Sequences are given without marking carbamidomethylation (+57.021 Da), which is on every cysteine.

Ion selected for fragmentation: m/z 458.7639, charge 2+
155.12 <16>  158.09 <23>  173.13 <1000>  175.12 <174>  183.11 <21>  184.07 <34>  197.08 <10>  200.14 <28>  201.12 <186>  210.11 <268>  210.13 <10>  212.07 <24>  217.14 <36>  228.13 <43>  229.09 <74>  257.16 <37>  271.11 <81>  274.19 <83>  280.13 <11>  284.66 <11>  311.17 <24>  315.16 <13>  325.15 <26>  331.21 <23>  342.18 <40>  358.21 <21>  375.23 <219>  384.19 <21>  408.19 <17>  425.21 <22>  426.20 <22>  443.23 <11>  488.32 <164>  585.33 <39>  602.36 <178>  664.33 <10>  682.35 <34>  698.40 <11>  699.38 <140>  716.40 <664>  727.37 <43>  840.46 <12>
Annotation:
158.09  y1-NH3
173.13  a2
175.12  y1
183.11  b2-H2O
200.14  int(LN-CO)
201.12  b2
228.13  int(LN)
229.09  int(NN)
257.16  y2-NH3
274.19  y2
315.16  b3
342.18  int(LNN)
358.21  y3-NH3
375.23  y3
443.23  int(NNLT)
488.32  y4
585.33  y5-NH3
602.36  y5
698.40  y6-H2O
699.38  y6-NH3
716.40  y6
Candidate: SLNNLTVR [confident]
Molecular formula: C38H69N13O13
Calculated mass: 915.5138 Da
Precursor mass error: -0.6 ppm
Intensity explained: 81%
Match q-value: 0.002
Measured neutral mass: 915.513 Da
Specificity: one end was not made by the enzyme
Stretches of unproven order: S1-L2

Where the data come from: Conditions of this sample: organism: Trichodesmium; material: colonies of mixed morphology; setting: open ocean surface, subtropical Atlantic; extract: SDS protein extract, tryptic digest. The proteins underwent trypsin digestion. MS instrument: Q Exactive HF.